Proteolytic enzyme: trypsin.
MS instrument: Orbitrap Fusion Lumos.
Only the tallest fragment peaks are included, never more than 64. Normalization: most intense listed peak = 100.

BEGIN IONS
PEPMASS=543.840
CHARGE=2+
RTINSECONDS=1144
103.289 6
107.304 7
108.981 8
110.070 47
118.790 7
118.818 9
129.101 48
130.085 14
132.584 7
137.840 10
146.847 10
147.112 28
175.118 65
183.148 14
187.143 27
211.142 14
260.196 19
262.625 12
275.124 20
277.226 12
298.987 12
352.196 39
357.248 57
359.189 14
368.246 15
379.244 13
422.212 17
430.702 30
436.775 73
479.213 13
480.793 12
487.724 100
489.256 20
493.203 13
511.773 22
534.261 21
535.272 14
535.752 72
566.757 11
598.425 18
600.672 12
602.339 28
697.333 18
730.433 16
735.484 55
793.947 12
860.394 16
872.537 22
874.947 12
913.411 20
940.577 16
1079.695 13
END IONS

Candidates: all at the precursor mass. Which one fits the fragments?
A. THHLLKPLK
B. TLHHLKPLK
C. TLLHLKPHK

Selected: B, TLHHLKPLK.

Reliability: confident
Interpreted peaks: 147.11: y1; 260.20: y2; 357.25: y3; 598.43: y5; 735.48: y6; 368.25: y6 2+; 872.54: y7; 436.78: y7 2+; 352.20: b3; 489.26: b4; 602.34: b5; 730.43: b6; 940.58: b8; 129.10: y1-H2O; 130.09: y1-NH3; 187.14: a2; 183.15: int(PL-CO); 211.14: int(PL); 275.12: int(HH); 379.24: int(HLK); 110.07: immonium H